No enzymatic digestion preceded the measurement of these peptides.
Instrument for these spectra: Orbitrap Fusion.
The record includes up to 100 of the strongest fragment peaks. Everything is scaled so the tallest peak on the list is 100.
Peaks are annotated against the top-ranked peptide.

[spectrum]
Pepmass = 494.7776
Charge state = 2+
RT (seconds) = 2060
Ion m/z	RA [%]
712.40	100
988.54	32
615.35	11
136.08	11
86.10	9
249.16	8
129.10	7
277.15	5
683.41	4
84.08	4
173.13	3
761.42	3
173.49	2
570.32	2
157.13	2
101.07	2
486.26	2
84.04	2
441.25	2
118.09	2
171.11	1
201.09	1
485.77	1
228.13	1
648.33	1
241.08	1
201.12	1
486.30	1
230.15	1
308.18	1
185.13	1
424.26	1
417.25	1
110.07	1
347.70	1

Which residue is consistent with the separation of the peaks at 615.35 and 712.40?
The match is proline (P): gap 97.05, residue mass 97.05.

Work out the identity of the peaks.
- y1 +V, 118.09
- y4 +KNG, 417.25
- y6 +PT, 615.35
- y6++, 308.18
- y7 +P, 712.40
- b2 +YL, 277.15
- y7-H2O++, 347.70
- a2, 249.16
- p-H2O++, 485.77
- p-NH3++, 486.26
- p, 988.54
- internal-TK, 230.15
- internal-PPTK, 424.26
- internal-PTKN, 441.25
- immonium K-NH3, 84.08
- immonium L/I, 86.10
- immonium Y, 136.08

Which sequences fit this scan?
YLPPTKNGV
Estimated confidence: confident, 98%

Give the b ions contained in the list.
b2.

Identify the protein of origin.
E3 SUMO-protein ligase PIAS1 (PIAS1, O75925), residues 233 to 241.

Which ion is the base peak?
m/z 712.40 = y7; the last 7 residues (PPTKNGV), charge 1+.